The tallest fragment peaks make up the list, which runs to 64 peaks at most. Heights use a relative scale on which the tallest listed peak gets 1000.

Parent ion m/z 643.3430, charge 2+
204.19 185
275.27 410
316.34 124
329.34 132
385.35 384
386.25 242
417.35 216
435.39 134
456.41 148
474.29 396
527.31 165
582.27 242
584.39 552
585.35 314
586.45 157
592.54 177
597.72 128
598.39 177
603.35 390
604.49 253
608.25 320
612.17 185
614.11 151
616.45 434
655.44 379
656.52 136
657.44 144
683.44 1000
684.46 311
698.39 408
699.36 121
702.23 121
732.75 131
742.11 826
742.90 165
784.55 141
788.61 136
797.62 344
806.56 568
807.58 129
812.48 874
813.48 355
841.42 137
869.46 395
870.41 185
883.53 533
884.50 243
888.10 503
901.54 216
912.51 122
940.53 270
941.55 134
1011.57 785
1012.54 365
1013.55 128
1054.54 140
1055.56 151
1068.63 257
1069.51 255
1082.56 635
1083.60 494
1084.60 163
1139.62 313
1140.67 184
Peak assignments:
204.19 → y(1)
275.27 → y(2)
474.29 → y(4)
603.35 → y(5)
901.54 → y(8)
385.35 → b(3)
584.39 → b(5)
683.44 → b(6)
812.48 → b(7)
883.53 → b(8)
1011.57 → b(9)
1082.56 → b(10)
684.46 → b(6) isotope
813.48 → b(7) isotope
1012.54 → b(9) isotope
1083.60 → b(10) isotope
Peptide: RVEAQVEAQAK(+57.02) (low) / RVEAQVE(+57.02)AQAK (very low)
Too few site-determining ions to place the modification firmly.
Protein match: Outer membrane porin F (oprF, Q88L46)
Species: Pseudomonas putida

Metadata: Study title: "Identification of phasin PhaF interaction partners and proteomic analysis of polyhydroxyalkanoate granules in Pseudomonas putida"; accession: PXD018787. This one is from Pseudomonas putida KT2440. Experimental condition: strain: KT2440; material: PHA granules; medium: M63 nitrogen-limited minimal medium with 15 mM sodium octanoate; time: 24 hours; extract: sucrose gradient granule isolation. The proteins had been digested by trypsin. These are CID spectra acquired on LTQ Orbitrap Velos. Expect fragment mass errors of up to 0.5 m/z.